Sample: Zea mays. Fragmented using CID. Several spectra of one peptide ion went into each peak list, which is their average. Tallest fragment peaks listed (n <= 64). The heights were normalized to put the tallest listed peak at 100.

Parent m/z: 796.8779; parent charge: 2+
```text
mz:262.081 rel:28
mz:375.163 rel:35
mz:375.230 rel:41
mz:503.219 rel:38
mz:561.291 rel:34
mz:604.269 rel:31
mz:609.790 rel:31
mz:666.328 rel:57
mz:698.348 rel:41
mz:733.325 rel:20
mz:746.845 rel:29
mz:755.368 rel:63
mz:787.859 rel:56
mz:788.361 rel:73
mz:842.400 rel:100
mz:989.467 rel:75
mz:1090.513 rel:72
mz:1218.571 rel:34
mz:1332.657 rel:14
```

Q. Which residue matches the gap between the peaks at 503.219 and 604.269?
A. Observed difference: 101.050. Matching residue: threonine (T). Residue mass: 101.048.

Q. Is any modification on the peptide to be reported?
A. Yes, it bears carbamidomethylation on C2.

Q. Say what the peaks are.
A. y3 +TVR 375.230, y5 +AD 561.291, y6 +H 698.348, y7 +G 755.368, y8 +S 842.400, y9 +F 989.467, y10 +T 1090.513, y11 +Q 1218.571, y11²⁺ 609.790, y12²⁺ +L 666.328, b2 +TC(cam) 262.081, b3 +L 375.163, b4 +Q 503.219, b5 +T 604.269, b6-H2O 733.325, p-H2O²⁺ 787.859, p-NH3²⁺ 788.361

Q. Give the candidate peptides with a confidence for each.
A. {"TC(cam)LQTFSGHADTVR": "confident"}

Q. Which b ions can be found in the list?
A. b2, b3, b4 and b5.

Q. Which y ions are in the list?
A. y3, y5, y6, y7, y8, y9, y10, y11 and y12.

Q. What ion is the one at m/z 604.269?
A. At m/z 604.269: b5, corresponding to the first 5 residues (TCLQT), charge 1+.

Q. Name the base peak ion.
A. m/z 842.400: y8, the last 8 residues (SGHADTVR), charge 1+.